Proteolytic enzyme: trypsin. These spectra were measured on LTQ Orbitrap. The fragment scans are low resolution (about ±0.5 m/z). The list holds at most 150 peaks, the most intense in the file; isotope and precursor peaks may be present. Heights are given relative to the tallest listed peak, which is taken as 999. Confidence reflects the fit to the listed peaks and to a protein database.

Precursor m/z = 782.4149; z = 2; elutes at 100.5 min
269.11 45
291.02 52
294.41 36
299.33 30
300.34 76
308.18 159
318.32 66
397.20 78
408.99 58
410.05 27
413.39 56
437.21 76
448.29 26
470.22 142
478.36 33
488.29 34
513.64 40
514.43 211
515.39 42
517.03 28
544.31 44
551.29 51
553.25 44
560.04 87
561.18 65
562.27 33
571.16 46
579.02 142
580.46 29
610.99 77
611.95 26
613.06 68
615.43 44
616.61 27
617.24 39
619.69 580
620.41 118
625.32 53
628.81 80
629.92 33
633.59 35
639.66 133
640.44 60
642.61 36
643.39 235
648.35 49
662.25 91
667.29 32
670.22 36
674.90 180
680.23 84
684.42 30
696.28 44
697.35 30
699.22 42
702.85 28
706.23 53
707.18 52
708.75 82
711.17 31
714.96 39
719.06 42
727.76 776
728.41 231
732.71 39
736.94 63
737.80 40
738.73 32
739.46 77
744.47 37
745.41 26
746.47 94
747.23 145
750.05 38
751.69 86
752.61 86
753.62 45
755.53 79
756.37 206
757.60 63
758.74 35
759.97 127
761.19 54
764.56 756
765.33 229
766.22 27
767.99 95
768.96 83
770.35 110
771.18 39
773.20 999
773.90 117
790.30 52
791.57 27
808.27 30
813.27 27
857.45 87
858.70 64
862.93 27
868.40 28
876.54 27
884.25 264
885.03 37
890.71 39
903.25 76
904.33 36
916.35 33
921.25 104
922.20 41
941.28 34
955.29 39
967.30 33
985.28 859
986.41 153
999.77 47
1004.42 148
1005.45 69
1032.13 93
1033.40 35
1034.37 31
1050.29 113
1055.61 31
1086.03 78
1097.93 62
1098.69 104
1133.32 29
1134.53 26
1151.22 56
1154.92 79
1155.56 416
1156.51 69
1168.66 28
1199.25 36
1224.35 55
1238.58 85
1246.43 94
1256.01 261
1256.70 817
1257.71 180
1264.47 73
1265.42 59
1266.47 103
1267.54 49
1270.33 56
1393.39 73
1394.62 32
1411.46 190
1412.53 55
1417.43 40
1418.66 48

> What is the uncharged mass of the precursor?
1562.815 Da, which is the difference m/z − 1.00728 multiplied by 2.

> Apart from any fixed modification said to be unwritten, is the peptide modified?
Yes, modified as follows: carbamidomethylation on C2 and a heavy SILAC label on K13.

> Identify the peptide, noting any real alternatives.
FC(+57.02)TGLTQIETLFK(+6.02) - 0.99

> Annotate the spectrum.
[(308.18, "b(2)+"), (408.99, "b(3)+"), (514.43, "y(4)+"), (515.39, "y(4)+ isotope"), (579.02, "b(5)+"), (625.32, "y(5)-H2O+"), (628.81, "y(11)++"), (643.39, "y(5)+"), (662.25, "b(6)-H2O+"), (680.23, "b(6)+"), (708.75, "y(12)++"), (756.37, "y(6)+"), (773.20, "prec-H2O++"), (790.30, "b(7)-H2O+"), (808.27, "b(7)+"), (884.25, "y(7)+"), (921.25, "b(8)+"), (922.20, "b(8)+ isotope"), (985.28, "y(8)+"), (986.41, "y(8)+ isotope"), (1033.40, "b(9)-NH3+"), (1050.29, "b(9)+"), (1098.69, "y(9)+"), (1155.56, "y(10)+"), (1156.51, "y(10)+ isotope"), (1238.58, "y(11)-H2O+"), (1246.43, "b(11)-H2O+"), (1256.70, "y(11)+"), (1257.71, "y(11)+ isotope"), (1264.47, "b(11)+"), (1265.42, "b(11)+ isotope"), (1411.46, "b(12)+"), (1412.53, "b(12)+ isotope")]

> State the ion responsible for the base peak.
The peak at m/z 773.20 comes from prec-H2O++, that is, the whole peptide after loss of water.

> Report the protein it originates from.
Creatine kinase B-type (Ckb, Q04447), residues 253 to 265.

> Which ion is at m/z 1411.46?
The identity of the m/z 1411.46 peak is b(12)+: the first 12 residues (FCTGLTQIETLF), charge 1+.

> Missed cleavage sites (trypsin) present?
No, none.